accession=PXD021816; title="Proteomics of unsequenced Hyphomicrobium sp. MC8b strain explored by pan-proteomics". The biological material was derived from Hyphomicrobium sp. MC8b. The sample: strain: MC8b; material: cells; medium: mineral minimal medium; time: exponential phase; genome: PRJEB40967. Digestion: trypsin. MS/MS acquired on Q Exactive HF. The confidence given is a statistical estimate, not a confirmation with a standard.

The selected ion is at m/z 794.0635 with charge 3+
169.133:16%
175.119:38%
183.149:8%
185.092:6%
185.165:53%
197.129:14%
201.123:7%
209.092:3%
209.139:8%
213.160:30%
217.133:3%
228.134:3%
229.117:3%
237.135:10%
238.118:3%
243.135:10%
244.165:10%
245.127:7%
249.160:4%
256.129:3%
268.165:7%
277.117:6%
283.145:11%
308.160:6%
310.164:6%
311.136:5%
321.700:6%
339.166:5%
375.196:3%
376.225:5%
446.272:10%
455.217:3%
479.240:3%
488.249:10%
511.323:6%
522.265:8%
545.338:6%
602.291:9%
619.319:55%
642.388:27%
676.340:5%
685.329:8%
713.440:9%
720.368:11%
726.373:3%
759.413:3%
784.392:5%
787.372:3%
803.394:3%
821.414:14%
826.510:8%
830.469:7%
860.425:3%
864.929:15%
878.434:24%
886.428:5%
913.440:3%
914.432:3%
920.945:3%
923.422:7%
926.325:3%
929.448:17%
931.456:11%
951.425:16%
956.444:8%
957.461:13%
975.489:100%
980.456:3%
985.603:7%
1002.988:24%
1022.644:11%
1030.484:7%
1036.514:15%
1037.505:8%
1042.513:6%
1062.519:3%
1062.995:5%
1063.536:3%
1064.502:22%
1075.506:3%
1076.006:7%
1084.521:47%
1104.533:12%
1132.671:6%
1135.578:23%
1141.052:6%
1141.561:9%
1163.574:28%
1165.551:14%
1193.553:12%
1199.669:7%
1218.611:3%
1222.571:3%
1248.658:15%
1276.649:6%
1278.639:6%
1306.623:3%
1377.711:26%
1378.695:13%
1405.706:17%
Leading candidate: VLYFENYIVIEPGTTPFAER + a sodium ion in place of a proton (+21.982 Da) (site open) 90%
Protein match: DNA-directed RNA polymerase subunit beta' (rpoC, A0A1I7ND08)
Neutral mass: 2379.169 Da
Fragment matches: 175.12 [y1], 185.17 [a2], 213.16 [b2], 217.13 [internal PF-CO], 238.12 [internal PGT-H2O], 243.14 [internal IE], 245.13 [internal PF], 256.13 [internal PGT], 283.15 [internal YF-CO], 310.16 [y5(2+)], 311.14 [internal YF], 375.20 [y3], 376.23 [b3], 479.24 [y9-H2O(2+)], 488.25 [y9(2+)], 522.27 [y4], 602.29 [y5-NH3], 619.32 [y5], 720.37 [y6], 803.39 [y7-H2O], 821.41 [y7], 860.43 [y8-H2O], 878.43 [y8], 920.95 [y16-NH3(2+)], 923.42 [a7], 929.45 [y16(2+)], 951.43 [b7], 975.49 [y9], 1002.99 [y17(2+)], 1036.51 [a8], 1064.50 [b8], 1075.51 [y18-H2O(2+)], 1076.01 [y18-NH3(2+)], 1084.52 [y18(2+)], 1104.53 [y10], 1135.58 [a9], 1141.05 [y19(2+)], 1141.56 [y19(2+) M+1], 1163.57 [b9], 1248.66 [a10], 1276.65 [b10], 1377.71 [a11], 1405.71 [b11]